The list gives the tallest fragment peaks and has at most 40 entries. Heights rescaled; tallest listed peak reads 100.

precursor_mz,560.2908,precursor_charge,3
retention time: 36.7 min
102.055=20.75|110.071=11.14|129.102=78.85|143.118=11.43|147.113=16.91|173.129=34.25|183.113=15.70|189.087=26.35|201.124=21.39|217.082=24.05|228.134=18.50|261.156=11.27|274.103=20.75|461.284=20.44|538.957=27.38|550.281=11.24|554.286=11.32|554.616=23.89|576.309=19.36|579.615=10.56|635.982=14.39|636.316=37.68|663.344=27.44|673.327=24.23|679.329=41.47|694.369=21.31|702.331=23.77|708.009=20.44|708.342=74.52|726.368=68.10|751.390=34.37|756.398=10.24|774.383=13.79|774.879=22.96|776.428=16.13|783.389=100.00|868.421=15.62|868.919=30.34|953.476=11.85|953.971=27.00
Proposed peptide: INTDRGVM[+15.9949]LSDGKTR 0.99
PTMs: oxidation on M8 | Chemical formula: C67H119N23O25S | Calculated mass: 1677.8468 Da | Precursor mass error: +2.2 ppm | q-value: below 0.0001
Matched peaks: 783.389 (y14^2+), 726.368 (y13^2+), 751.390 (y14-CH4SO^2+), 663.344 (y6), 538.957 (prec-CH4SO^3+), 554.616 (prec-NH3^3+), 774.879 (y14-NH3^2+), 694.369 (y13-CH4SO^2+), 461.284 (y4), 576.309 (y5), 228.134 (b2), 776.428 (y7), 774.383 (y14-H2O^2+), 554.286 (prec-H2O^3+), 756.398 (b7)

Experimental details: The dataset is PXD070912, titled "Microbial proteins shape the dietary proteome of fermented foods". Recorded for this sample: material: tempeh; extract: SDS lysate, S-Trap tryptic peptides. The peptides come from proteins digested with trypsin. Instrument and fragmentation method: Orbitrap Exploris 480, HCD.